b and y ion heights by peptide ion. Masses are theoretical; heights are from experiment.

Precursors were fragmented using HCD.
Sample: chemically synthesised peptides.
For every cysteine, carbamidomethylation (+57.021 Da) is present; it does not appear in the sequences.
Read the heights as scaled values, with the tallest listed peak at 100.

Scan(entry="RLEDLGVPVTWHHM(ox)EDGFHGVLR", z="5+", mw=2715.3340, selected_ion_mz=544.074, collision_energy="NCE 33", ms2=[(175.119,5.65,"y1"),(257.635,0.38,"b4 2+"),(270.192,0.87,"b2"),(288.203,1.46,"y2"),(291.180,16.71,"y5 2+"),(314.177,1.41,"b5 2+"),(342.687,2.19,"b6 2+"),(364.714,1.64,"y6 2+"),(387.271,1.85,"y3"),(392.222,0.37,"b7 2+"),(393.224,12.29,"y7 2+"),(399.235,2.17,"b3"),(438.540,3.90,"y11 3+"),(440.748,0.41,"b8 2+"),(444.293,21.37,"y4"),(450.738,2.64,"y8 2+"),(484.226,25.95,"y12 3+"),(514.262,28.05,"b4"),(514.272,28.05,"b13 3+"),(515.259,7.40,"y9 2+"),(546.253,3.46,"y13 3+"),(579.935,21.78,"y14 3+"),(581.352,8.06,"y5"),(588.777,3.69,"y10 2+"),(612.958,11.69,"y15 3+"),(627.346,5.26,"b5"),(645.309,40.31,"y16 3+"),(657.306,11.63,"y11 2+"),(678.332,1.30,"y17 3+"),(684.367,100.00,"b6"),(725.836,8.64,"y12 2+"),(728.420,3.47,"y6"),(783.436,19.35,"b7"),(785.442,6.69,"y7"),(810.387,0.89,"b21 3+"),(818.875,2.65,"y13 2+"),(869.399,8.98,"y14 2+"),(900.469,2.07,"y8"),(918.934,3.21,"y15 2+"),(967.460,0.54,"y16 2+"),(1029.511,2.01,"y9"),(1176.547,1.26,"y10"),(1313.606,1.41,"y11")])

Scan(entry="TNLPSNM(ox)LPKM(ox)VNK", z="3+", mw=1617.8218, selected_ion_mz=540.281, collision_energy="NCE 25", ms2=[(147.113,0.87,"y1"),(216.098,44.29,"b2"),(261.156,1.11,"y2"),(329.182,9.06,"b3"),(360.224,0.38,"y3"),(366.707,0.40,"y6 2+"),(426.235,0.10,"b4"),(496.767,0.59,"y8 2+"),(507.260,0.86,"y4"),(513.267,0.60,"b5"),(553.788,2.31,"y9 2+"),(556.792,0.17,"b10 2+"),(597.305,11.24,"y10 2+"),(630.310,0.30,"b11 2+"),(635.354,0.15,"y5"),(645.831,100.00,"y11 2+"),(702.373,23.85,"y12 2+"),(732.407,2.68,"y6"),(759.394,1.84,"y13 2+"),(845.491,0.66,"y7"),(992.527,0.15,"y8"),(1193.602,0.17,"y10")])

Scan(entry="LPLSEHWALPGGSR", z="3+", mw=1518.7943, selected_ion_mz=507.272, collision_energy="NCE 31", ms2=[(160.090,0.79,"y3 2+"),(175.119,4.85,"y1"),(211.144,10.83,"b2"),(237.127,35.94,"y5 2+"),(293.669,1.97,"y6 2+"),(319.172,1.72,"y3"),(324.228,1.20,"b3"),(339.184,0.89,"b6 2+"),(376.194,17.46,"y4"),(411.260,1.15,"b4"),(432.224,7.44,"b7 2+"),(467.743,14.10,"b8 2+"),(473.247,100.00,"y5"),(490.757,8.95,"y9 2+"),(555.278,1.68,"y10 2+"),(586.331,16.49,"y6"),(598.794,13.32,"y11 2+"),(655.336,21.56,"y12 2+"),(657.368,26.05,"y7"),(677.362,9.07,"b6"),(703.862,33.03,"y13 2+"),(843.447,16.54,"y8"),(863.441,1.70,"b7"),(934.478,15.05,"b8"),(980.506,4.20,"y9"),(1047.562,2.89,"b9"),(1109.549,1.07,"y10"),(1196.581,1.91,"y11")])

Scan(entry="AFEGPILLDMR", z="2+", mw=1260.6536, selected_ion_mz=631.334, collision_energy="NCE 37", ms2=[(175.119,12.11,"y1"),(219.113,29.03,"b2"),(306.159,100.00,"y2"),(348.155,1.92,"b3"),(405.177,1.26,"b4"),(421.186,11.82,"y3"),(429.249,3.39,"y7 2+"),(534.270,19.54,"y4"),(647.354,35.47,"y5"),(760.439,11.48,"y6"),(841.482,0.69,"b8"),(857.491,33.35,"y7"),(914.513,57.08,"y8"),(1043.555,30.76,"y9"),(1190.624,0.71,"y10")])

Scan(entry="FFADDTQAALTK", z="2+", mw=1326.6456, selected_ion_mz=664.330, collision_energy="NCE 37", ms2=[(147.113,88.48,"y1"),(248.160,83.01,"y2"),(295.144,100.00,"b2"),(361.245,47.49,"y3"),(366.181,12.15,"b3"),(432.282,59.67,"y4"),(481.208,9.16,"b4"),(503.319,48.19,"y5"),(631.377,8.56,"y6"),(732.425,28.42,"y7"),(847.452,23.10,"y8"),(962.479,34.89,"y9"),(1033.516,59.38,"y10"),(1180.584,8.53,"y11")])

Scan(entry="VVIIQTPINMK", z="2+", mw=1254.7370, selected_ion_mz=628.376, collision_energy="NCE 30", ms2=[(147.113,5.55,"y1"),(199.144,100.00,"b2"),(278.153,5.21,"y2"),(301.670,2.70,"y5 2+"),(312.228,54.88,"b3"),(392.196,14.32,"y3"),(416.223,2.94,"y7 2+"),(425.312,6.35,"b4"),(472.765,4.94,"y8 2+"),(505.280,3.07,"y4"),(529.307,1.51,"y9 2+"),(602.333,69.34,"y5"),(654.419,1.22,"b6"),(703.381,59.91,"y6"),(831.439,63.18,"y7"),(944.523,68.65,"y8"),(1057.607,57.71,"y9"),(1156.676,1.55,"y10")])

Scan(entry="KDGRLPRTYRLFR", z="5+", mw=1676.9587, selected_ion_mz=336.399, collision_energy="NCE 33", ms2=[(175.119,100.00,"y1"),(218.139,3.36,"y3 2+"),(244.129,6.05,"b2"),(296.190,9.90,"y4 2+"),(322.187,68.65,"y2"),(334.198,16.48,"b6 2+"),(337.866,2.48,"y7 3+"),(363.205,11.74,"b9 3+"),(370.217,75.63,"y8 3+"),(377.722,74.49,"y5 2+"),(407.912,60.18,"y9 3+"),(428.245,73.05,"y6 2+"),(435.271,44.99,"y3")])

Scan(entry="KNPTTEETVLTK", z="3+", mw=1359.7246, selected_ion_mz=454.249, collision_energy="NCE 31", ms2=[(147.113,60.58,"y1"),(221.126,20.15,"b4 2+"),(230.660,3.47,"y4 2+"),(243.145,17.69,"b2"),(248.160,86.39,"y2"),(281.184,3.06,"y5 2+"),(336.172,2.98,"b6 2+"),(340.198,6.00,"b3"),(345.705,2.44,"y6 2+"),(361.245,100.00,"y3"),(441.246,82.04,"b4"),(451.217,6.16,"b8 2+"),(460.313,41.12,"y4"),(542.293,53.23,"b5"),(557.293,9.64,"b10 2+"),(559.801,26.72,"y10 2+"),(561.361,82.45,"y5"),(607.817,3.73,"b11 2+"),(671.336,33.10,"b6"),(690.403,75.51,"y6"),(800.378,12.32,"b7"),(819.446,25.43,"y7"),(901.426,8.21,"b8"),(920.494,9.15,"y8")])

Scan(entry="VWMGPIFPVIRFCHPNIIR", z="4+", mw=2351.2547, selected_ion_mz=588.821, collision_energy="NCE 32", ms2=[(175.119,3.91,"y1"),(286.155,31.62,"b2"),(288.203,0.79,"y2"),(306.695,3.63,"y5 2+"),(417.195,0.81,"b3"),(474.217,0.74,"b4"),(507.954,6.81,"y12 3+"),(515.330,1.50,"y4"),(556.977,7.14,"y13 3+"),(571.270,0.75,"b5"),(606.825,1.57,"y9 2+"),(612.383,3.98,"y5"),(627.022,14.55,"y15 3+"),(646.029,8.85,"y16 3+"),(663.367,1.75,"y10 2+"),(689.710,0.76,"y17 3+"),(712.901,2.82,"y11 2+"),(761.427,100.00,"y12 2+"),(834.961,59.72,"y13 2+"),(891.503,12.40,"y14 2+"),(940.030,6.69,"y15 2+"),(968.541,15.21,"y16 2+")])

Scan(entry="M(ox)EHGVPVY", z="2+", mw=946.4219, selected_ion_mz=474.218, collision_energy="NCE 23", ms2=[(182.081,76.46,"y1"),(281.150,3.68,"y2"),(285.621,1.26,"b5 2+"),(334.147,47.27,"b6 2+"),(378.202,16.72,"y3"),(383.681,8.59,"b7 2+"),(414.144,1.52,"b3"),(471.166,2.30,"b4"),(570.234,53.27,"b5"),(667.287,6.86,"b6"),(766.355,100.00,"b7")])